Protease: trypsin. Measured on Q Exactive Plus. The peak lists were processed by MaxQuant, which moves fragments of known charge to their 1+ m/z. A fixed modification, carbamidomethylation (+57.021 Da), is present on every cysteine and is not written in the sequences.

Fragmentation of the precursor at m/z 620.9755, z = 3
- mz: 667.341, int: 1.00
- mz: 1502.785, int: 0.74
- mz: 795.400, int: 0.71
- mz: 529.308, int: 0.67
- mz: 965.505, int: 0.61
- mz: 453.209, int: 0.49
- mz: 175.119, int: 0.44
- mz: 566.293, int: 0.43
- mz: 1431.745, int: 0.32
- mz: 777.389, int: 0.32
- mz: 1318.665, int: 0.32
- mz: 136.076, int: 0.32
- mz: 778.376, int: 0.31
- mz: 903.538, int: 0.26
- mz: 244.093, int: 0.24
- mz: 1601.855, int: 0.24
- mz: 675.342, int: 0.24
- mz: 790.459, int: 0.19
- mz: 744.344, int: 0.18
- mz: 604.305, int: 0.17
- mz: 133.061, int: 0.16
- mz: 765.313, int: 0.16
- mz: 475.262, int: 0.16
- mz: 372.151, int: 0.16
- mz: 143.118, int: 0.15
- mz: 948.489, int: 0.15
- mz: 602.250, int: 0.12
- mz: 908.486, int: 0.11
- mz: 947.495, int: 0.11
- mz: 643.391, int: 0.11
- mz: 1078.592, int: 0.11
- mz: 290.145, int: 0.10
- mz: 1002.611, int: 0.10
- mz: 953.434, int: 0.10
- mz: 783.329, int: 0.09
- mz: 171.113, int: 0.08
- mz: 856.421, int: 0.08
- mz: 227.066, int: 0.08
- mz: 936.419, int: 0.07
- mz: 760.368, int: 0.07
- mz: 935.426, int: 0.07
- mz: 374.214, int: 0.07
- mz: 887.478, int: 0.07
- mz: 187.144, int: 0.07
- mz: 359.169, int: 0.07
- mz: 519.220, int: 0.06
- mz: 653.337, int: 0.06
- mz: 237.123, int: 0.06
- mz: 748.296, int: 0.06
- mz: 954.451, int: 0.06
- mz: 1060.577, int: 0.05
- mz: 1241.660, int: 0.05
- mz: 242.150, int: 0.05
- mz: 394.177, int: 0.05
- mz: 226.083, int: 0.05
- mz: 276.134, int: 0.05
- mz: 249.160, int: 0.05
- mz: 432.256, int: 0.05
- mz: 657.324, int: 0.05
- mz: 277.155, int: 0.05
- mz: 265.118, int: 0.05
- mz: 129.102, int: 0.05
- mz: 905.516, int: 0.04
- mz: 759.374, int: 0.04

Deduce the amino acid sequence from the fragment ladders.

The precursor has m/z 620.9755 and charge 3+, which gives a neutral mass of 1859.905 Da.

The y ions, taken from the C-terminus, build up from water plus a proton (19.018):
y1 175.119: +156.101 = R
y2 290.145: +115.026 = D
y3 453.209: +163.064 = Y
y4 566.293: +113.084 = L/I
y5 667.341: +101.048 = T
y6 795.400: +128.059 = Q
y7 908.486: +113.086 = L/I
y8 965.505: +57.019 = G
y9 1078.592: +113.087 = L/I
y10 1241.660: +163.068 = Y
Step from the final y ion to the whole peptide (MH+): 619.25 = a gap (residues unknown)

b series read N-terminus first; origin at a proton (1.007):
b2 244.093: +243.086 = a gap that may be D + Q, or E + N, or G + W (this step gives no order)
b3 372.151: +128.058 = Q
b4 519.220: +147.069 = F
b6 783.329: +264.109 = a gap that may be T + Y (this step gives no order)
b8 953.434: +170.105 = a gap that may be A + V, or G + L/I (this step gives no order)

Given the precursor mass, the b ion at 519.220 and the y ion at 1241.660 break bonds that are 101.04 apart: T

These steps get as far as <243.086>QFTYLGLQTLYDR, leaving the gaps open. I and L are not distinguished.

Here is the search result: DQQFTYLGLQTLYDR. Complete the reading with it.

243.086: DQ, 243.086 by calculation
Peptide mass: 1859.905 Da (calculated).

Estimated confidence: confident
What each peak is:
ion	m/z
y1+	175.119
y2+	290.145
y3+	453.209
y4+	566.293
y5+	667.341
y6+	795.400
y7+	908.486
y8+	965.505
y9+	1078.592
y10+	1241.660
b2+	244.093
b3+	372.151
b4+	519.220
b6+	783.329
b8+	953.434
y6-H2O+	777.389
y6-NH3+	778.376
y8-H2O+	947.495
y9-H2O+	1060.577
b2-H2O+	226.083
b2-NH3+	227.066
b6-H2O+	765.313
b8-H2O+	935.426
internal-LG-CO	143.118
internal-LG	171.113
internal-TY-CO	237.123
internal-LQ	242.150
internal-YL-CO	249.160
internal-TY	265.118
internal-QF	276.134
internal-YL	277.155
Imm-Y	136.076